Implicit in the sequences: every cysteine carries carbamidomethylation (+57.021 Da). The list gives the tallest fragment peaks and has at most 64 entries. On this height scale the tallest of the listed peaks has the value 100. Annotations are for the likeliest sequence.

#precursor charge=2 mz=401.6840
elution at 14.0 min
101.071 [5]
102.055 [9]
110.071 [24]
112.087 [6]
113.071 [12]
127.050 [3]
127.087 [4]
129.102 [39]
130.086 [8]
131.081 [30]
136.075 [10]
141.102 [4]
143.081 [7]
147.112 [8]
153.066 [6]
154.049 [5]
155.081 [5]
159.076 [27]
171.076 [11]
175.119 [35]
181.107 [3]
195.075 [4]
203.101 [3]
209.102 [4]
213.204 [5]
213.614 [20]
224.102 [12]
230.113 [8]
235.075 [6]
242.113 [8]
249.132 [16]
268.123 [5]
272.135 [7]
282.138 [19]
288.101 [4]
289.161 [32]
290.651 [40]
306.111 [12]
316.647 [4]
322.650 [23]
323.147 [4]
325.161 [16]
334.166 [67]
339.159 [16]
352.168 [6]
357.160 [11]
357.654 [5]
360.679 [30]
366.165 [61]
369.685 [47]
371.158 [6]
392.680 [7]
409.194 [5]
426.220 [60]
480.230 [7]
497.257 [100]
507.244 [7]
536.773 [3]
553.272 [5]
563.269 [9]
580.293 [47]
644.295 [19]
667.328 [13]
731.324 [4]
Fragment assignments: {"175.12": "y(1) +R", "289.16": "y(2) +N", "426.22": "y(3) +H", "497.26": "y(4) +A", "249.13": "y(4)²⁺", "644.30": "y(5) +M(ox)", "322.65": "y(5)²⁺", "731.32": "y(6) +S", "366.17": "y(6)²⁺", "159.08": "b(2) +AS", "306.11": "b(3) +M(ox)", "272.14": "y(2)-NH3", "409.19": "y(3)-NH3", "480.23": "y(4)-NH3", "580.29": "y(5)-CH4SO", "290.65": "y(5)-CH4SO²⁺", "667.33": "y(6)-CH4SO", "334.17": "y(6)-CH4SO²⁺", "357.16": "y(6)-H2O²⁺", "357.65": "y(6)-NH3²⁺", "242.11": "b(3)-CH4SO", "288.10": "b(3)-H2O", "131.08": "a(2)", "369.69": "precursor-CH4SO²⁺", "392.68": "precursor-H2O²⁺", "181.11": "AH-CO internal", "209.10": "AH internal", "235.08": "SM(ox) internal", "323.15": "AHN internal", "110.07": "Imm-H", "112.09": "Imm-R-NH3"}
Suggested sequence: ASM(ox)AHNR (0.99)
Modified residues: oxidation on M3
Elemental formula: C30H51N13O11S
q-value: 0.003
Observed mass: 801.353 Da
Residues the ladder does not order: none

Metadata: The specimen is from Mus musculus. Sample details: genotype: wild type; material: spleen; extract: integral membrane fraction (carbonate-extracted); time: adult. Peptides were generated by digestion with trypsin.